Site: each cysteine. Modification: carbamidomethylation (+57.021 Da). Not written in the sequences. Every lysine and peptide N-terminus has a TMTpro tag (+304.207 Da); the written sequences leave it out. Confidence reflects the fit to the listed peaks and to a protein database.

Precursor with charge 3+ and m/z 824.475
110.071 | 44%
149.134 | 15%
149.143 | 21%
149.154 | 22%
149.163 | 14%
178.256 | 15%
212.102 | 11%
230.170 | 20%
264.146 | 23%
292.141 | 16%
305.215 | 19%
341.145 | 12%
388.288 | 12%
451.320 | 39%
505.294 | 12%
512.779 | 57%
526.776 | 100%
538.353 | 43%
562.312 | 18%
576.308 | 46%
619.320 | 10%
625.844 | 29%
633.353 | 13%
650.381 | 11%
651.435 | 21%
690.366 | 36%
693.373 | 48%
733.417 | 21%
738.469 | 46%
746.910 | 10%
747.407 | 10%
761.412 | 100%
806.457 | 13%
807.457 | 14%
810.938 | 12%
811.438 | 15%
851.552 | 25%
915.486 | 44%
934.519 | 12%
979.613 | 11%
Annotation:
* 110.07 = immonium H
* 292.14 = PGH internal
* 305.22 = cleaved tag
* 451.32 = y1
* 505.29 = b2
* 526.78 = b8^2
* 538.35 = y2
* 576.31 = b9^2
* 619.32 = PGHVVE internal
* 625.84 = b10^2
* 633.35 = b4
* 651.44 = y3
* 690.37 = b11^2
* 733.42 = a5
* 738.47 = y4
* 746.91 = b12^2
* 747.41 = b12^2 13C
* 761.41 = b5
* 810.94 = b13^2
* 811.44 = b13^2 13C
* 851.55 = y5
* 915.49 = b7
* 979.61 = y6
Sequences that fit: {"AEAGQPGHVVELQLSLSK": "99%"}
Theoretical neutral mass: 2470.4041 Da | Share of listed intensity explained: 68% | Cleavages seen: 14 of 17 | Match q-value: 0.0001 | Species: Mus musculus | Observed mass: 2470.403 Da

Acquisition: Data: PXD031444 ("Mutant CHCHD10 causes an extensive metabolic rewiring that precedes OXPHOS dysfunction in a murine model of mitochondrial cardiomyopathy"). Sample from Mus musculus. Experimental condition: material: heart. The digestion used trypsin. The instrument in this experiment was Orbitrap Fusion Lumos; ions were fragmented by HCD.